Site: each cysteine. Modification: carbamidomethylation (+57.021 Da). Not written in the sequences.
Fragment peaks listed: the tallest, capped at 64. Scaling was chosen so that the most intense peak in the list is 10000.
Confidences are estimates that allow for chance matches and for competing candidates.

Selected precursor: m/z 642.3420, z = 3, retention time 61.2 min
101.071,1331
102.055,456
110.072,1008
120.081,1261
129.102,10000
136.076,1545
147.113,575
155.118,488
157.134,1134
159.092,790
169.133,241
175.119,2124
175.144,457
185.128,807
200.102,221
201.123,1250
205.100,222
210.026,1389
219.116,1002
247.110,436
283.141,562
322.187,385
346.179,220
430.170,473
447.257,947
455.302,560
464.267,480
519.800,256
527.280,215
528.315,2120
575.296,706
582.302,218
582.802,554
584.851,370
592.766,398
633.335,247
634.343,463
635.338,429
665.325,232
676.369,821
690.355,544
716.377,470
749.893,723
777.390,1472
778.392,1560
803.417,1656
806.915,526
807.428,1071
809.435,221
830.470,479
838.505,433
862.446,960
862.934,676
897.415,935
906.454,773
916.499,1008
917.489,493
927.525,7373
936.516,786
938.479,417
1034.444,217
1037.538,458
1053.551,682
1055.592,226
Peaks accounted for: imm(Q) 101.071; imm(H) 110.072; imm(F) 120.081; a2+ 157.134; y1+ 175.119; b2+ 185.128; y9++ 527.280; y10-H2O++ 582.302; y10-NH3++ 582.802; y12++ 676.369; y6+ 716.377; y13++ 749.893; y7+ 803.417; y14++ 806.915; y15-NH3++ 862.446; y16++ 906.454; y8+ 916.499; y9+ 1053.551
Putative IDs:
1) IAQNFGLQHLSSGHFLR	secure
Modified residues: none
Bonds covered: 10 of 16
Protein match: Adenylate kinase 4, mitochondrial (AK4, P27144)
Position in protein: 25-41
Precursor neutral mass: 1924.004 Da
Order taken from the database: G6-Q8, S12-L16

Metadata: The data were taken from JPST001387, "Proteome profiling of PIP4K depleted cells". The sample was sourced from Homo sapiens. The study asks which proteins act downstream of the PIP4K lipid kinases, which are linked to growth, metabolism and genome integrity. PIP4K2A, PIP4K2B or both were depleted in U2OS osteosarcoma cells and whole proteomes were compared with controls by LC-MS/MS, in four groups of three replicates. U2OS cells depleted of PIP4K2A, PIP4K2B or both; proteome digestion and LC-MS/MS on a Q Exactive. Sample details: strain: U2OS; material: cells. Protein cleavage by trypsin. These spectra were measured on Q Exactive.